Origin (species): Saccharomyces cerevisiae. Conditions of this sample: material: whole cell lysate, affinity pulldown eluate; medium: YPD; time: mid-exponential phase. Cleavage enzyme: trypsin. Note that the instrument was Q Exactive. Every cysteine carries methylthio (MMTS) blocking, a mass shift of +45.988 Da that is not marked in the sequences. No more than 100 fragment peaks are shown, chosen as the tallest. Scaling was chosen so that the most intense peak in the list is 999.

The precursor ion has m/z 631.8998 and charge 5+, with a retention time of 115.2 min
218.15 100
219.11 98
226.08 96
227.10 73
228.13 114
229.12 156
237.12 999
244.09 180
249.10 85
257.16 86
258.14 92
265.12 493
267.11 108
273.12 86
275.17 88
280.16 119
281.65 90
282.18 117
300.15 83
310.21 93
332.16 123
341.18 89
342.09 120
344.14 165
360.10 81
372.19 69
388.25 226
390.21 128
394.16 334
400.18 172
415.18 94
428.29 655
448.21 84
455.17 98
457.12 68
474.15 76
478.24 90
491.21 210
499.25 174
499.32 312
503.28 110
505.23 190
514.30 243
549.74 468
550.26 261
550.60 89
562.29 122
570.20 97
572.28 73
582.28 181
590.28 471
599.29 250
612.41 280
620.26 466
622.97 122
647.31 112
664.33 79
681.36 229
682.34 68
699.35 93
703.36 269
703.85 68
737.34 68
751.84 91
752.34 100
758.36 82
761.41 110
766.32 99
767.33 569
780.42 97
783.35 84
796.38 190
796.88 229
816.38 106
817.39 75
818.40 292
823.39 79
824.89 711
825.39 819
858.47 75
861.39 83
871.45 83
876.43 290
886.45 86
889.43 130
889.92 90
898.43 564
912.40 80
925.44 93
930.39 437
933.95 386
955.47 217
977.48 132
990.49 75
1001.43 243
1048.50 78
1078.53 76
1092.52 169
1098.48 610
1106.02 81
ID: TYEPVLNEDDLAFGGEANKHHWEDLQK, 0.99
Molecular formula: C140H203N37O47
Calculated monoisotopic mass: 3154.4632 Da
Matched intensity: 48%
Backbone bonds with an ion: 17 of 26
Protein match: 26S proteasome regulatory subunit RPN5 (RPN5, Q12250)
Measured neutral mass: 3154.463 Da
Fragment ions:
226.08	int(GGE-18)
237.12	a2
244.09	int(GGE)
257.16	y2-18
258.14	y2-17
265.12	b2
275.17	y2
300.15	int(DLA)
310.21	int(PVL)
342.09	int(EDD-18)
344.14	int(DDL)
360.10	int(EDD)
388.25	y3
394.16	b3
415.18	int(DDLA)
474.15	int(NEDD)
478.24	y7(2+)
491.21	b4
503.28	y4
562.29	a5
572.28	b5-18
590.28	b5
599.29	y15(3+)
622.97	y16(3+)
703.36	b6
737.34	y19(3+)
796.38	y13(2+)
796.88	y13(2+) 13C
816.38	y14-17(2+)
818.40	y6
824.89	y14(2+)
825.39	y14(2+) 13C
889.92	y15-17(2+)
898.43	y15(2+)
925.44	y16-17(2+)
933.95	y16(2+)
955.47	y7
990.49	y17(2+)
1092.52	y8